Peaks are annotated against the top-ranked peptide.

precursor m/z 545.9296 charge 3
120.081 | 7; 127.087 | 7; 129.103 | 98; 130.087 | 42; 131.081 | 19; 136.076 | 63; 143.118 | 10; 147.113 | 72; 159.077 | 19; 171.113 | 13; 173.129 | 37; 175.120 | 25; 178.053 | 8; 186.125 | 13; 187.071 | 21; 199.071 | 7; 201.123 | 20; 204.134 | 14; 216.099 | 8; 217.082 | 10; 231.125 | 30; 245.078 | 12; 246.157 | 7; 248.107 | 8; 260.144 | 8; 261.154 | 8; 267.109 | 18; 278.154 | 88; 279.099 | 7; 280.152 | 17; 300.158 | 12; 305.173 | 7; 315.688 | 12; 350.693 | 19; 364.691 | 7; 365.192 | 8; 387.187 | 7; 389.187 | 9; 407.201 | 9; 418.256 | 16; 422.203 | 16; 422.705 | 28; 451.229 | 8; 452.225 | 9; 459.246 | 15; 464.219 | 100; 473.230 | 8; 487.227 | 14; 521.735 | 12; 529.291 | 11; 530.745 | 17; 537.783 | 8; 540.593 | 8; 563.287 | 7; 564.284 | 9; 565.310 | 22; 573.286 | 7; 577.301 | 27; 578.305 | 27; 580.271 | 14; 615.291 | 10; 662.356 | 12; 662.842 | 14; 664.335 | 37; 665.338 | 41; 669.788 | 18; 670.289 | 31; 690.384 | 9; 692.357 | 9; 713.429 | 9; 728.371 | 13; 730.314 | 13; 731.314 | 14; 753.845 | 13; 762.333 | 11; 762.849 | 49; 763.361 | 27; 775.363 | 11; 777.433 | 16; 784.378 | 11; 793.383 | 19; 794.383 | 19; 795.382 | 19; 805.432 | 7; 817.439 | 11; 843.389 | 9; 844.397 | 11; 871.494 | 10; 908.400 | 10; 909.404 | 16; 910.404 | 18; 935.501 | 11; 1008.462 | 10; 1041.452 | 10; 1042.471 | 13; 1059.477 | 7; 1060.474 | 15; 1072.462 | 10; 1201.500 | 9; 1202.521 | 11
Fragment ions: 147.11 y1 | 278.15 y2 | 407.20 y3 | 464.22 y4 | 577.30 y5 | 664.34 y6 | 793.38 y7 | 908.40 y8 | 171.11 b2 | 565.31 b5 | 728.37 b6 | 364.69 b6++ | 422.20 b7++ | 1059.48 b9 | 615.29 b11++ | 129.10 y1-H2O | 130.09 y1-NH3 | 260.14 y2-H2O | 389.19 y3-H2O | 280.15 y5-H2O++ | 775.36 y7-H2O | 418.26 b4-H2O | 1041.45 b9-H2O | 521.74 b9-NH3++ | 143.12 a2 | 300.16 IGE internal | 387.19 ESIG internal | 452.23 GKHE internal | 136.08 imm Y | 794.38 y7 13C | 795.38 y7 13C2
Assignment: LGKHEYDESIGEMK [very strong]
Modifications: none | Mass error: +3.6 ppm | Intensity explained: 45% | Bonds covered: 10 of 13 | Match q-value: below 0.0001

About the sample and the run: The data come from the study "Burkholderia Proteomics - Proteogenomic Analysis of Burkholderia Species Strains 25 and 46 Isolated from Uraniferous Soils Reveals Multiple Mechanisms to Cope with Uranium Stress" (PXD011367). Organism(s): Burkholderia sp. H5.7(2011). Conditions of this sample: strain: SRS-46; genome: SAMN08567954; material: cells; treatment: untreated (no uranium); dose: 0 µM uranium; time: 1 day; medium: 4 M medium with 0.04% yeast extract. Protease for the digest: trypsin. The mass spectrometer used for acquisition was Q Exactive.